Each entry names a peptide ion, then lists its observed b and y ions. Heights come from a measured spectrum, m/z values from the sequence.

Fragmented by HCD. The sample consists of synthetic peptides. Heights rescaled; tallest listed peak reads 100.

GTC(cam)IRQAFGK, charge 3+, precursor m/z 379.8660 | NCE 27
147.113	13	y1
159.076	13	b2
204.134	20	y2
319.107	1	b3
351.203	10	y3
353.703	13	y6²⁺
410.245	36	y7²⁺
422.240	6	y4
490.261	100	y8²⁺
496.243	3	b9²⁺
540.785	4	y9²⁺
550.298	2	y5
706.399	3	y6

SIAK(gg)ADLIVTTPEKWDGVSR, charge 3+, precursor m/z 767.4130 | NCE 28
175.119	7	y1
201.123	38	b2
272.160	13	b3
418.241	17	y4
514.298	17	b4
533.268	7	y5
537.272	18	y9²⁺
585.336	8	b5
587.796	10	y10²⁺
638.320	13	y11²⁺
687.854	17	y12²⁺
700.362	5	b6
719.347	13	y6
744.396	14	y13²⁺
800.938	16	y14²⁺
813.446	5	b7
847.442	6	y7
858.452	28	y15²⁺
893.970	100	y16²⁺
926.531	11	b8
1015.039	34	y17²⁺
1050.558	65	y18²⁺
1073.537	41	y9
1174.585	13	y10
1275.633	14	y11
1374.701	12	y12

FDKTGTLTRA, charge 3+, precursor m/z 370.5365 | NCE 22
230.648	8	y4²⁺
246.156	3	y2
263.103	5	b2
281.171	2	y5²⁺
325.661	5	b6²⁺
347.204	62	y3
391.198	1	b3
424.253	26	y8²⁺
460.288	36	y4
481.767	100	y9²⁺
492.245	1	b4
549.267	4	b5
561.336	5	y5
618.357	11	y6
650.314	10	b6
719.405	17	y7